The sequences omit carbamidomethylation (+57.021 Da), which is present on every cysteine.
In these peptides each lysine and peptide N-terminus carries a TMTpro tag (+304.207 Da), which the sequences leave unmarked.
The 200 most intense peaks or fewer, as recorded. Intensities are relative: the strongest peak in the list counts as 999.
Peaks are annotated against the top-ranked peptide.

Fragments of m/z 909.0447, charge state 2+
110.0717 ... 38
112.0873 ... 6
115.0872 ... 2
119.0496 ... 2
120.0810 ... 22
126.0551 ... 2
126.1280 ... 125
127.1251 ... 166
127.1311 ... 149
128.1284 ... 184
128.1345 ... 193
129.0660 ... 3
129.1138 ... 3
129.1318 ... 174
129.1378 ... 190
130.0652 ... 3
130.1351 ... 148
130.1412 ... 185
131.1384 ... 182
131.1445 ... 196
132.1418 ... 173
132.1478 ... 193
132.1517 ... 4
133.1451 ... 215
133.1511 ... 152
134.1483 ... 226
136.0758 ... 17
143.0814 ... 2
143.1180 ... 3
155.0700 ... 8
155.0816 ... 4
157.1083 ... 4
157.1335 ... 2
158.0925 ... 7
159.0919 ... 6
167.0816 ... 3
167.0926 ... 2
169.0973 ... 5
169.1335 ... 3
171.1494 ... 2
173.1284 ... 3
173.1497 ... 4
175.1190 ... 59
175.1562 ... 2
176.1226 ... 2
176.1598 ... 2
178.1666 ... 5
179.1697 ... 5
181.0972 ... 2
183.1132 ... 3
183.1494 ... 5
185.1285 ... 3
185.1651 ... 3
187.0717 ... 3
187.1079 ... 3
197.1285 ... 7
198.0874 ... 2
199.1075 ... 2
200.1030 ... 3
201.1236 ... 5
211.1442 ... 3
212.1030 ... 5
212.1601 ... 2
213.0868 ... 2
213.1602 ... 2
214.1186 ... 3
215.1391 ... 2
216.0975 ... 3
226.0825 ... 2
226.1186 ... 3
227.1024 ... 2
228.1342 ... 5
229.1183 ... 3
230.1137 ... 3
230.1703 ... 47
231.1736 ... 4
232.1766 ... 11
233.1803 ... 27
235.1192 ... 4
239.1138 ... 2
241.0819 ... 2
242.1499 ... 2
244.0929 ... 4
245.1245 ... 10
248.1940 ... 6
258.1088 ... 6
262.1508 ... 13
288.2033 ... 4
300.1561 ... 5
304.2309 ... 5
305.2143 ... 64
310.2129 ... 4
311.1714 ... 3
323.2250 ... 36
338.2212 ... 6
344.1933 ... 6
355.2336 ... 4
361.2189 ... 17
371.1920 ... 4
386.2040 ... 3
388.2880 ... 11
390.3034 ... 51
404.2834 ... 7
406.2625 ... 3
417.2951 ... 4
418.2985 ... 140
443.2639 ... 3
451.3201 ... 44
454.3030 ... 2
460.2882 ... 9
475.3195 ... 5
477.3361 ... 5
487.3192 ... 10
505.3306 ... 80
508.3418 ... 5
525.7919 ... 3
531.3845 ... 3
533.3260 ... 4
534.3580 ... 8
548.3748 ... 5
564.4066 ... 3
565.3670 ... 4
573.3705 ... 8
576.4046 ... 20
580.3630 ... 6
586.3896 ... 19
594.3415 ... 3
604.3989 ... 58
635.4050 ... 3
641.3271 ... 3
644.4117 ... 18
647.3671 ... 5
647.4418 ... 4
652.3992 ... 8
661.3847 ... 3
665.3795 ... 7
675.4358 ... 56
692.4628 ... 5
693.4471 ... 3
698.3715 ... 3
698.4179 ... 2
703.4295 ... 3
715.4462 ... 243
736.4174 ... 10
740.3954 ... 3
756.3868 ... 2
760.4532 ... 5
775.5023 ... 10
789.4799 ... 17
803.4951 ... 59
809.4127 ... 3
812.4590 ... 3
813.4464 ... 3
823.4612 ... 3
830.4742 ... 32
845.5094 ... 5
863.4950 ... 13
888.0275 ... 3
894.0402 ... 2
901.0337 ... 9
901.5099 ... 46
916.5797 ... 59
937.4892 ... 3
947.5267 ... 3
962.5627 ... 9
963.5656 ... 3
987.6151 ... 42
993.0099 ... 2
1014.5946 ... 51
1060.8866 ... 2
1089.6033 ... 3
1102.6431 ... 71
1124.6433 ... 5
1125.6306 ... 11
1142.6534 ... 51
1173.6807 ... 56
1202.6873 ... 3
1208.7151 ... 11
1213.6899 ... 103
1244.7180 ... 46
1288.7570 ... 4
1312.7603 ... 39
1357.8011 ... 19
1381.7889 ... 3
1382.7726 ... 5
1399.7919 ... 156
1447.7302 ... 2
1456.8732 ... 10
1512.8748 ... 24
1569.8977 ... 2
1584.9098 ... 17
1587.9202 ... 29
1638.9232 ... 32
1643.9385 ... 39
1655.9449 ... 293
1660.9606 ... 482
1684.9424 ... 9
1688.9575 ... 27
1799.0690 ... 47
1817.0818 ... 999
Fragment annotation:
m/z 175.12: y1+
m/z 262.15: y2+
m/z 361.22: y3+
m/z 460.29: y4+
m/z 573.37: y5+
m/z 644.41: y6+
m/z 715.45: y7+
m/z 830.47: y8+
m/z 901.51: y9+
m/z 1014.59: y10+
m/z 1142.65: y11+
m/z 1213.69: y12+
m/z 1312.76: y13+
m/z 1399.79: y14+
m/z 418.30: b1+
m/z 505.33: b2+
m/z 604.40: b3+
m/z 675.44: b4+
m/z 803.50: b5+
m/z 916.58: b6+
m/z 987.62: b7+
m/z 1102.64: b8+
m/z 1173.68: b9+
m/z 1244.72: b10+
m/z 1357.80: b11+
m/z 1456.87: b12+
m/z 157.11: y1-H2O+
m/z 158.09: y1-NH3+
m/z 245.12: y2-NH3+
m/z 344.19: y3-NH3+
m/z 443.26: y4-NH3+
m/z 698.42: y7-NH3+
m/z 812.46: y8-H2O+
m/z 813.45: y8-NH3+
m/z 1124.64: y11-H2O+
m/z 1125.63: y11-NH3+
m/z 1381.79: y14-H2O+
m/z 1382.77: y14-NH3+
m/z 487.32: b2-H2O+
m/z 586.39: b3-H2O+
m/z 390.30: a1+
m/z 477.34: a2+
m/z 576.40: a3+
m/z 647.44: a4+
m/z 775.50: a5+
m/z 1817.08: parent+
m/z 115.09: internal AA-CO
m/z 143.08: internal AA
m/z 157.13: internal LA-CO
m/z 169.10: internal SV-H2O
m/z 185.13: internal LA
m/z 185.17: internal LV-CO
m/z 187.07: internal AD
m/z 187.11: internal SV
m/z 200.10: internal AQ
m/z 213.16: internal LV
m/z 242.15: internal QL
m/z 258.11: internal ADA
m/z 300.16: internal LAD
m/z 355.23: internal AALV
m/z 371.19: internal LADA
m/z 386.20: internal SVAQ
m/z 112.09: immonium R-NH3
m/z 129.11: immonium R
m/z 305.21: tag ion
m/z 126.13: reporter ion
m/z 127.13: reporter ion
m/z 127.13: reporter ion
m/z 128.13: reporter ion
m/z 128.13: reporter ion
m/z 129.13: reporter ion
m/z 129.14: reporter ion
m/z 130.14: reporter ion
m/z 130.14: reporter ion
m/z 131.14: reporter ion
m/z 131.14: reporter ion
m/z 132.14: reporter ion
m/z 132.15: reporter ion
m/z 132.15: reporter ion
m/z 133.15: reporter ion
m/z 133.15: reporter ion
m/z 134.15: reporter ion
m/z 176.12: y1+ iso1
Possible sequences:
* LSVAQLADAALVVSR, 99%
Precursor mass error: +0.3 ppm | Matched intensity: 77% | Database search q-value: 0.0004 | Organism: Python bivittatus | Neutral mass: 1816.075 Da | Stretches of unproven order: none

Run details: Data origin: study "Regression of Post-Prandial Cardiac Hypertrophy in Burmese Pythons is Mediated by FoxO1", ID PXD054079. In terms of species, the sample is from Python bivittatus. Sample details: material: heart ventricle tissue; mixed: pooled feeding timepoints (TMT multiplex). The enzyme used for digestion was trypsin. Instrument for these spectra: Q Exactive HF-X. Note that fragments of known charge are reported as if singly charged.